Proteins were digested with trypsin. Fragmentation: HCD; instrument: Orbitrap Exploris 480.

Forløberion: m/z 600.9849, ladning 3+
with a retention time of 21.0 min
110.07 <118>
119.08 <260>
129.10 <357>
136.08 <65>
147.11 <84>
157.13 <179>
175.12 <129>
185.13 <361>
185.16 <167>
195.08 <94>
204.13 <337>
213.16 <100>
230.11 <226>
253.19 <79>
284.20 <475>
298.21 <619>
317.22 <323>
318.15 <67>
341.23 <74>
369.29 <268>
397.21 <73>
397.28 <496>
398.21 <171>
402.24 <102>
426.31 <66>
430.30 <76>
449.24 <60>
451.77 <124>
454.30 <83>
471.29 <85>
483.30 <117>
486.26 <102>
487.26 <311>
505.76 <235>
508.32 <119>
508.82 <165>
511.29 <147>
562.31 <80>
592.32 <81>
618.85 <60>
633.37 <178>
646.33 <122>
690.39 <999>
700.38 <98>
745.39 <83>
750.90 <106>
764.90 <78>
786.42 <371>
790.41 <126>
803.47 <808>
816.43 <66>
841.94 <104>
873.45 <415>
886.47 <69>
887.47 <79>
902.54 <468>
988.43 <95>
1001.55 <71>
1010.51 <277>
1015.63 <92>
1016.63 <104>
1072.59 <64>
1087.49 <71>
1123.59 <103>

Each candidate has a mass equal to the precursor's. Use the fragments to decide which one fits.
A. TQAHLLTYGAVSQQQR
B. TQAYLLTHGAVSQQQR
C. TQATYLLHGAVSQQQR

Option C, TQATYLLHGAVSQQQR. Matched fragment ions of the b and y series: 8 for A, 11 for B and 14 for C.

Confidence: 99%
Fragment ions:
y1+ 175.12
y5+ 646.33
y6+ 745.39
y7+ 816.43
y8+ 873.45
y9+ 1010.51
y9++ 505.76
y10+ 1123.59
y10++ 562.31
y11++ 618.85
y12++ 700.38
y13++ 750.90
y14++ 786.42
b2+ 230.11
y15-NH3++ 841.94
int ATYL 449.24
imm. H 110.07
imm. Y 136.08
Probable co-eluting peptide: ALIVIGGSSVKR (2+), giving b2+ 185.13, b3+ 298.21, b4+ 397.28, y6+ 633.37, y7+ 690.39, y8+ 803.47, y9+ 902.54, y10+ 1015.63